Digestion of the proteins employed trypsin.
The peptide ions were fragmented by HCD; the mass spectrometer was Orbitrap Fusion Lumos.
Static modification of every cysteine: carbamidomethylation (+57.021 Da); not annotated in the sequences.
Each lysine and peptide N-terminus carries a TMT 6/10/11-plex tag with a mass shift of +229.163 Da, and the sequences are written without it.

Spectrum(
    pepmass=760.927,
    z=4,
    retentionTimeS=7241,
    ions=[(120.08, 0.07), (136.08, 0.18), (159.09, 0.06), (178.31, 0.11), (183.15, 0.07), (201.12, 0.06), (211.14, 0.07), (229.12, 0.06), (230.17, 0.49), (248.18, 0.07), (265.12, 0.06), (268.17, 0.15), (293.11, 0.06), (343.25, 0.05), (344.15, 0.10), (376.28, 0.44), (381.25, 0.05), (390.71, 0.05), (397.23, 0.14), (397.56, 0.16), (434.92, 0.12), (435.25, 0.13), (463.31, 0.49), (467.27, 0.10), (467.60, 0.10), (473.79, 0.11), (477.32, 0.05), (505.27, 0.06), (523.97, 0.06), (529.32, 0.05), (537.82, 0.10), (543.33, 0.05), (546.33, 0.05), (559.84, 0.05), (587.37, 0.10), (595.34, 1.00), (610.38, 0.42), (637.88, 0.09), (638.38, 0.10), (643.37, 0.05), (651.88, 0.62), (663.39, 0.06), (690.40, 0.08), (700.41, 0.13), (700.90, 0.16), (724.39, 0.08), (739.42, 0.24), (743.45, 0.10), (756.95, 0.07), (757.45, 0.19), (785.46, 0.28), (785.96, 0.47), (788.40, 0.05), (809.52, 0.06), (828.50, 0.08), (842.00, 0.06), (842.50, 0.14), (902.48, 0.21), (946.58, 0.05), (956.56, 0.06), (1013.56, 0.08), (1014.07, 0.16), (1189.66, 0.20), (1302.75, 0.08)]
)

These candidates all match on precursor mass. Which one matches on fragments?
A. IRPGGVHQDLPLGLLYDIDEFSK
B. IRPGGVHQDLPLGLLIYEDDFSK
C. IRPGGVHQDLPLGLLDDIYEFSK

Candidate C.

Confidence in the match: secure
Fragment matches:
376.28	y1 +K
463.31	y2 +S
610.38	y3 +F
739.42	y4 +E
902.48	y5 +Y
343.25	b1 +I
809.52	b6
946.58	b7 +H
473.79	b7^2
537.82	b8^2 +Q
1189.66	b9 +D
595.34	b9^2
397.23	b9^3
1302.75	b10 +L
651.88	b10^2
434.92	b10^3
700.41	b11^2 +P
467.27	b11^3
756.95	b12^2 +L
785.46	b13^2 +G
523.97	b13^3
842.00	b14^2 +L
1013.56	b17^2 +LDD
643.37	b10-NH3^2
183.15	internal-LP-CO
201.12	internal-DL-CO
211.14	internal-LP
229.12	internal-DL
265.12	internal-YE-CO
268.17	internal-PLG
293.11	internal-YE
344.15	internal-LDD
381.25	internal-LPLG
120.08	imm(F)
136.08	imm(Y)
230.17	cleaved tag
397.56	b9^3 iso1
435.25	b10^3 iso1
467.60	b11^3 iso1
700.90	b11^2 iso1
785.96	b13^2 iso1
1014.07	b17^2 iso1